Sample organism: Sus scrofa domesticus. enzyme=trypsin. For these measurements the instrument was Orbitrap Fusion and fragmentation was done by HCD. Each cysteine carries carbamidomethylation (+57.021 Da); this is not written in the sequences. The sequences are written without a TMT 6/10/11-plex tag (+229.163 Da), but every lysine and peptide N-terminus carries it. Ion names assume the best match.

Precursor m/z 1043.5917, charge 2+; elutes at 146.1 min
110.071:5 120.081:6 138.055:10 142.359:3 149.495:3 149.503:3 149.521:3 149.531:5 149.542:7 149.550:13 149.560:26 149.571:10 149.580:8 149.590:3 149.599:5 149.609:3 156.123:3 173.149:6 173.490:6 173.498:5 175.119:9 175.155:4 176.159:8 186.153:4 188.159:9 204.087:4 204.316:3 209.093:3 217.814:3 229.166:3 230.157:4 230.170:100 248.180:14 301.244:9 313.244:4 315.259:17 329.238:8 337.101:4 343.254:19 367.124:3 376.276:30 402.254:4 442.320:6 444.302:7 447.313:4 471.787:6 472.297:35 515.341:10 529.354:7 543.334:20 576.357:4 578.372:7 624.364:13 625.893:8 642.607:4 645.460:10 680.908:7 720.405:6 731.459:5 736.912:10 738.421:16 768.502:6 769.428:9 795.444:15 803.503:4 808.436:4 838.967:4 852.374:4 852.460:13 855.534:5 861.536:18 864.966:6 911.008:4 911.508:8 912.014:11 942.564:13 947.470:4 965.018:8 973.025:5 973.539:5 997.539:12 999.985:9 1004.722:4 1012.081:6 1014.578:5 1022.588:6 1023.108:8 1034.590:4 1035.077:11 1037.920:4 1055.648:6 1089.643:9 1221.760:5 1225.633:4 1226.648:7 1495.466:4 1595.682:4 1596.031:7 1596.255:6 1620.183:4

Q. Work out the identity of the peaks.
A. {"y1": 376.28, "y3": 645.46, "y5": 861.54, "y7": 1089.64, "b1": 343.25, "b2": 472.30, "b3": 543.33, "b5": 769.43, "b7": 997.54, "a1": 315.26, "a2": 444.30, "a3": 515.34, "precursor-H2O++": 1034.59, "precursor-NH3++": 1035.08, "cleaved tag": 230.17}

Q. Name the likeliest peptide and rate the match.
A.
  LEAPELDLDSELRK (very strong)